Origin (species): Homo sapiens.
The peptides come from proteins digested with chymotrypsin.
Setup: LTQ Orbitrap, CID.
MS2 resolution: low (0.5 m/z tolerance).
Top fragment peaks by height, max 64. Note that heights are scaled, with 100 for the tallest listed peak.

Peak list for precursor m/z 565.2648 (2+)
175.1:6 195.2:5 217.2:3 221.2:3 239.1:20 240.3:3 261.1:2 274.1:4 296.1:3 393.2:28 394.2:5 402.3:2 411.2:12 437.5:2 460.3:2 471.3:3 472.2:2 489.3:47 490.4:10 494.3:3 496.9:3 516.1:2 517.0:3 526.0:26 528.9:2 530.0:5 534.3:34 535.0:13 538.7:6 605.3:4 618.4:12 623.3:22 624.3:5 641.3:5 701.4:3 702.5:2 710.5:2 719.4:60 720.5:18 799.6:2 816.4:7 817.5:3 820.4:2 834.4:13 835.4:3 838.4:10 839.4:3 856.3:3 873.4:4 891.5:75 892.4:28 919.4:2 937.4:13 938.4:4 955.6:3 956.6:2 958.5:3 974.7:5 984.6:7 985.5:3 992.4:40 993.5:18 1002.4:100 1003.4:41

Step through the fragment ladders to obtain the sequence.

The precursor appears at m/z 565.2648 with charge 2+; its neutral mass is 1128.515 Da.

Take water plus a proton (19.018) as the start and read the y series from the C-terminus:
y1 175.1: +156.1 = R
y2 274.1: +99.0 = V
y3 402.3: +128.2 = K/Q
y4 489.3: +87.0 = S
y5 618.4: +129.1 = E
y6 719.4: +101.0 = T
y7 834.4: +115.0 = D
y8 891.5: +57.1 = G
y9 992.4: +100.9 = T
From the end of the y ladder to the whole peptide (MH+): 137.1 = H

We read the b series from the N-terminus, starting from a proton (1.007):
b2 239.1: +238.1 = a mass that would fit H + T
b3 296.1: +57.0 = G
b4 411.2: +115.1 = D
b6 641.3: +230.1 = a mass that would fit D + D, or E + T, or M + V
b8 856.3: +215.0 = a mass that would fit K/Q + S, or N + T
The gap from the last b ion to the whole peptide (MH+, less water) is 255.2, which corresponds to a mass that would fit R + V

The peptide HTGDTESQVR is the match, with a theoretical mass of 1128.516 Da. The steps do not tell K from Q, so the letters chosen there are not shown by the ladders.

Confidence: near certain, 99%
Explained peaks:
175.1	y1
221.2	b2-H2O
239.1	b2
274.1	y2
296.1	b3
393.2	b4-H2O
402.3	y3
411.2	b4
471.3	y4-H2O
489.3	y4
490.4	y4 M+1
494.3	b5-H2O
496.9	y9²⁺
618.4	y5
623.3	b6-H2O
624.3	b6-H2O M+1
641.3	b6
701.4	y6-H2O
719.4	y6
720.5	y6 M+1
816.4	y7-H2O
834.4	y7
835.4	y7 M+1
838.4	b8-H2O
856.3	b8
873.4	y8-H2O
891.5	y8
892.4	y8 M+1
937.4	b9-H2O
992.4	y9
993.5	y9 M+1